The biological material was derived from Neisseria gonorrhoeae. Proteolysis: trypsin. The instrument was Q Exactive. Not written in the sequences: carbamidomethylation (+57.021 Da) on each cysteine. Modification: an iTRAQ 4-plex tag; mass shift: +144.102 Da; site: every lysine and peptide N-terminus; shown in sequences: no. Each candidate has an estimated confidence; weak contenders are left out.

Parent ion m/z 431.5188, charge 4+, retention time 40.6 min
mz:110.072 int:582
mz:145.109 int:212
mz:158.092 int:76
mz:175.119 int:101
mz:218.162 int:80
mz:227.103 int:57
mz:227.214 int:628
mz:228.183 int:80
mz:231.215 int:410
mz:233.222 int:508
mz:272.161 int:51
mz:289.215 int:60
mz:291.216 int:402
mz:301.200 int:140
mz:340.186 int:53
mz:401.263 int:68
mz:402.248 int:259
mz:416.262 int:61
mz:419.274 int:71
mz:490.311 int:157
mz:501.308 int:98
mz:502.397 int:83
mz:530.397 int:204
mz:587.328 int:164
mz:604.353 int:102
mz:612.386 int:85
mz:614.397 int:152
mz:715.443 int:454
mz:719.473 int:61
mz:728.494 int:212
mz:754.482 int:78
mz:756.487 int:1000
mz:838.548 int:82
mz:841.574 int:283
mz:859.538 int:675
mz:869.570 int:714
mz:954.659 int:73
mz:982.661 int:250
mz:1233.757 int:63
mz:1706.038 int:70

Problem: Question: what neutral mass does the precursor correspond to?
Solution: Take the m/z, subtract 1.00728, multiply what remains by 4, and you get 1722.046 Da.

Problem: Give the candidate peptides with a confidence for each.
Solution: {"LKPELLHNAQK": 0.99}

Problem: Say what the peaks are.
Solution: b4 756.487, b5 869.570, imm H 110.072, y1 291.216, a5 841.574, y2-NH3 402.248, b6 982.661, whole tag 145.109, a4 728.494, b2 530.397, y4-NH3 587.328, y3 490.311, y4 604.353, internal KPEL 612.386, a2 502.397, a6 954.659, y2 419.274, y2-H2O 401.263, b8 1233.757, internal PE 227.103, internal PEL 340.186